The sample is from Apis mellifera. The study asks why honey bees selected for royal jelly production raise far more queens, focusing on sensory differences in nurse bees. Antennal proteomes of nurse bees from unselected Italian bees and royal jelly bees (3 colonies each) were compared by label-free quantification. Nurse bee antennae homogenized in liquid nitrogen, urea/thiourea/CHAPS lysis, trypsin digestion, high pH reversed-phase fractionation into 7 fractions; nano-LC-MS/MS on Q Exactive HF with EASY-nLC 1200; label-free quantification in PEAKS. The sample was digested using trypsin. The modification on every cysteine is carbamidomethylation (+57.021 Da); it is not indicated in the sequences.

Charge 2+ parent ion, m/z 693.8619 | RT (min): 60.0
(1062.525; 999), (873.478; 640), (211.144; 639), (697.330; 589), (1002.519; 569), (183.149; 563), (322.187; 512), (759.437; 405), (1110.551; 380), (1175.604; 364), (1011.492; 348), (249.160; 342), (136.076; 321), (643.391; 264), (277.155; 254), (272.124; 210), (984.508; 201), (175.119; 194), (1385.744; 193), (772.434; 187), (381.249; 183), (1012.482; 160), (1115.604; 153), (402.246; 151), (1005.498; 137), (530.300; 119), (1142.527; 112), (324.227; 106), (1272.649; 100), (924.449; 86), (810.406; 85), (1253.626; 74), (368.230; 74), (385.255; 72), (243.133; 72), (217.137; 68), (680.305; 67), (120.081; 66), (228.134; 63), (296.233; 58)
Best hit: GDVLETEIQGLGR
How sure: 0.99
Mods: none
Precursor error: -4.2 ppm
Intensity explained: 27%
Cleavages seen: 8 of 12
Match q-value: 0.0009
Taxon: Apis mellifera
Residues the ladder does not order: G1-V3, G10-G12
Fragment annotation: 175.119 is y1 +R | 402.246 is y4 +GLG | 530.300 is y5 +Q | 643.391 is y6 +I | 772.434 is y7 +E | 873.478 is y8 +T | 1002.519 is y9 +E | 1115.604 is y10 +L | 272.124 is b3 +GDV | 984.508 is y9-H2O | 228.134 is int(GLG)